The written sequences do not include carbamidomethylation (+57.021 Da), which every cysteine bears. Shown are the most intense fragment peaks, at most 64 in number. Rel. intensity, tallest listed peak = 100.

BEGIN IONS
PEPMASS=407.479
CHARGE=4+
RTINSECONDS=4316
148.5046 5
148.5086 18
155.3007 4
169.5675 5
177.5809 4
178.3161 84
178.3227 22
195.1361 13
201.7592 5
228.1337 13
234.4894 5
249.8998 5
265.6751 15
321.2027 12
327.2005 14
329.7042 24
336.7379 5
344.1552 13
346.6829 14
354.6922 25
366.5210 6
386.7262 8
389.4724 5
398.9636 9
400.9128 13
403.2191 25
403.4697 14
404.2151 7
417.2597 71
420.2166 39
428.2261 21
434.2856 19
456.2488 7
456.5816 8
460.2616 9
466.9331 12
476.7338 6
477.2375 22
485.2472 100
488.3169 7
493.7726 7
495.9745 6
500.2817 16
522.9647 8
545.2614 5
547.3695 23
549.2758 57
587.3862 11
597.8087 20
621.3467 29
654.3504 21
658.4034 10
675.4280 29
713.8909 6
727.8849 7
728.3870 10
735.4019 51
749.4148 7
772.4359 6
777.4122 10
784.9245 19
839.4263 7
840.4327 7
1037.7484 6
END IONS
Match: RFILQNFAHPLDR
Probability: 99%
Calculated mass: 1625.8790 Da; Matched intensity: 66%; Cleavages seen: 10 of 12; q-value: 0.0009; Order not shown by the fragments: A8-H9, L11-D12
Explained peaks: 265.6751 -> b4++ | 321.2027 -> c2 | 329.7042 -> b5++ | 346.6829 -> z6++ | 354.6922 -> y6++ | 366.5210 -> y9+++ | 386.7262 -> b6++ | 403.2191 -> precursor-NH3++++ | 403.4697 -> precursor-NH3++++ isotope | 404.2151 -> y10+++ | 417.2597 -> b3 | 420.2166 -> z7++ | 428.2261 -> y7++ | 434.2856 -> c3 | 460.2616 -> b7++ | 476.7338 -> y8-NH3++ | 477.2375 -> z8++ | 485.2472 -> y8++ | 500.2817 -> y4 | 547.3695 -> c4 | 549.2758 -> y9++ | 597.8087 -> z10++ | 621.3467 -> c10++ | 654.3504 -> z11++ | 658.4034 -> b5 | 675.4280 -> c5 | 727.8849 -> z12++ | 728.3870 -> z12++ isotope | 735.4019 -> c12++ | 839.4263 -> z7 | 840.4327 -> z7+H

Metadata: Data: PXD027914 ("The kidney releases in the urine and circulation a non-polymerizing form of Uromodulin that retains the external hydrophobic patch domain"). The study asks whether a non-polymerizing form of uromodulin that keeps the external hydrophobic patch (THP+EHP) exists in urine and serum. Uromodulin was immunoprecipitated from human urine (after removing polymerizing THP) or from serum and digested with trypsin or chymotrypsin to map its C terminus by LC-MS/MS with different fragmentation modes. Digested with trypsin. Spectra were acquired by EThcD fragmentation.